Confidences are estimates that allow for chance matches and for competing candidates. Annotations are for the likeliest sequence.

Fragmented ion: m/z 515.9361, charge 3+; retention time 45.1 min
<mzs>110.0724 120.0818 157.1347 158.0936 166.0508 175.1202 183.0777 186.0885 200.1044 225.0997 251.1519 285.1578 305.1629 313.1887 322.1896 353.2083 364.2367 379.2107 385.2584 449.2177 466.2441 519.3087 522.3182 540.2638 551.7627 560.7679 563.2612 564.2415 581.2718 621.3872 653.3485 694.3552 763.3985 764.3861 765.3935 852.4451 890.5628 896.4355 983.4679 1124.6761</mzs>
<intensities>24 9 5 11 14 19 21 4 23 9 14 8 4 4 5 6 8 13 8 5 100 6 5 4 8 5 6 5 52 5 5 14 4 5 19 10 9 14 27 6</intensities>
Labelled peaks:
175.1202,y1 +R
322.1896,y2 +F
379.2107,y3 +G
466.2441,y4 +S
581.2718,y5 +D
694.3552,y6 +I
765.3935,y7 +A
896.4355,y8 +M
983.4679,y9 +S
560.7679,y10 2+ +H
200.1044,b2 +AQ
313.1887,b3 +I
852.4451,b8
158.0936,y1-NH3
305.1629,y2-NH3
449.2177,y4-NH3
563.2612,y5-H2O
564.2415,y5-NH3
551.7627,y10-H2O 2+
183.0777,b2-NH3
763.3985,b7-H2O
764.3861,b7-NH3
225.0997,int(HS)
251.1519,int(LH)
364.2367,int(ILH)
110.0724,H immonium
120.0818,F immonium
Match: AQILHSMAIDSGFR
Match confidence: 0.99
Other possibilities: none
Modifications: none | Chemical formula: C67H108N20O20S | Calculated monoisotopic mass: 1544.7769 Da | Intensity explained: 84% | Backbone bonds with an ion: 12 of 13 | Protein match: tRNA wybutosine-synthesizing protein 3 homolog (TYW3, Q6IPR3) | Location: 115-128 | Organism: Homo sapiens | Order not shown by the fragments: A1-Q2

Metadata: organism=Homo sapiens. Ion dissociation was performed by HCD.